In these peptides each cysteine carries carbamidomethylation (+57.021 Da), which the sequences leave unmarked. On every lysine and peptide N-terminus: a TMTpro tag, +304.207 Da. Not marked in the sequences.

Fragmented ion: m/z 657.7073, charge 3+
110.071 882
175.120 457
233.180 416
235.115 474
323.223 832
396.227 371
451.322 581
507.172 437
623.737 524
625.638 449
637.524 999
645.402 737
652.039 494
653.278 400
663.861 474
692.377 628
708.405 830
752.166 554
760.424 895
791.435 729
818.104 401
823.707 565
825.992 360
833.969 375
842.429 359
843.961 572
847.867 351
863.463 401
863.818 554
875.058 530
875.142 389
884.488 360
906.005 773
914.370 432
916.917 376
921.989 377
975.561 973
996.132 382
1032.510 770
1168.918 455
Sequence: NICVLAHVDHGK [99%]
PTMs: only the fixed ones; Formula: C74[13C]14H145N21[15N]4O23S; Theoretical neutral mass: 1970.1017 Da; Error: -0.8 ppm; Cleavages seen: 6 of 11; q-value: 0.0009; Precursor neutral mass: 1970.100 Da; Order not fixed by the main ion series: N1-C3, L5-A6, H7-V8, H10-G11
Interpreted peaks: 451.32: y(1) | 645.40: y(3) | 760.42: y(4) | 692.38: b(3) | 791.44: b(4) | 975.56: b(6) | 663.86: b(9)^2 | 652.04: precursor-NH3^3 | 110.07: immonium H

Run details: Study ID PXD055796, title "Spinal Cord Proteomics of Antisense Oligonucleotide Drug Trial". Species sampled: Homo sapiens. The enzyme used for digestion was trypsin. Instrument: Orbitrap Astral, HCD.